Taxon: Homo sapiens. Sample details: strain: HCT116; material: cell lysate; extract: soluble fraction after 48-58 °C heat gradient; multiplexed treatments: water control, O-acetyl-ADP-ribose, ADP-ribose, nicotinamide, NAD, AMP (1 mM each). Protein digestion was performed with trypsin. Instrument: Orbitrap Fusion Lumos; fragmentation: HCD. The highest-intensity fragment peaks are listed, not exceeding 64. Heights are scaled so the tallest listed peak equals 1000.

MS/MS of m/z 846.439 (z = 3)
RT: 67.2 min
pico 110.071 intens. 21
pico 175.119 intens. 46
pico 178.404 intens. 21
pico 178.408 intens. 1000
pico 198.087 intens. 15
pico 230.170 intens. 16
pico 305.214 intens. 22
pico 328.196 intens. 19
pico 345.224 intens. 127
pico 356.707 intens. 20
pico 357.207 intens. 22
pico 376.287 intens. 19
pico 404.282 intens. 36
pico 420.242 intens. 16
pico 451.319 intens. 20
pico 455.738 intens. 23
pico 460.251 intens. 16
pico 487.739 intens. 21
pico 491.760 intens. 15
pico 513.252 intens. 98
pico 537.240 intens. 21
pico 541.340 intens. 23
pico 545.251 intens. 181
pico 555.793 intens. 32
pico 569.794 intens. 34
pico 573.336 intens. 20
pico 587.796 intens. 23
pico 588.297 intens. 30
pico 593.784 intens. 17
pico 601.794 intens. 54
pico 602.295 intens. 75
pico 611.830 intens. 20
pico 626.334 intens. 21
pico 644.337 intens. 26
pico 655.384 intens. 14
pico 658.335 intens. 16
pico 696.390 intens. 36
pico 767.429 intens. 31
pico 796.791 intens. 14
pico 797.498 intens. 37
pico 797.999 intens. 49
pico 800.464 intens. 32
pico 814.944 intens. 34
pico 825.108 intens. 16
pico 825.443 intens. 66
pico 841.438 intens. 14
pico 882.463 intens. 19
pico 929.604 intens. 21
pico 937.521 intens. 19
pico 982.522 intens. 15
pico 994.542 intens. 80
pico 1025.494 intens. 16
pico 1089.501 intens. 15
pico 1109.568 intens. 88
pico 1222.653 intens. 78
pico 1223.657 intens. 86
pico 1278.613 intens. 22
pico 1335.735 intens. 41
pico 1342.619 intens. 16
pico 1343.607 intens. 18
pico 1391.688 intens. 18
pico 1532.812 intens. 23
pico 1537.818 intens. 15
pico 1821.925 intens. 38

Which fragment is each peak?
y1+	175.12
y3+	345.22
y4+	460.25
y5+	573.34
y7+	800.46
y8+	937.52
y9+	994.54
y10+	1109.57
y11+	1222.65
y11++	611.83
y12+	1335.74
b1+	404.28
b2+	541.34
b3+	655.38
b3++	328.20
b4++	356.71
b6++	487.74
b7+	1089.50
b7++	545.25
b8++	601.79
b9++	658.34
b5-H2O+	841.44
b7-CH4SO+	1025.49
a1+	376.29
p-CH4SO+++	825.11
immonium H	110.07
tag ion	305.21
b8++ isotope	602.30
y11+ isotope	1223.66

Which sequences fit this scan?
[TMTpro]-VHNGM[Oxidation]DDLILDGHNILDGLR 0.99

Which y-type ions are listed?
y1, y3, y4, y5, y7, y8, y9, y10, y11 and y12.

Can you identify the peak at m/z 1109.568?
m/z 1109.568 = y10+; the last 10 residues (DGHNILDGLR), charge 1+.

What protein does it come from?
Golgi SNAP receptor complex member 2 (GOSR2, O14653), residues 133 to 152.

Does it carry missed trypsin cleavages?
There are none.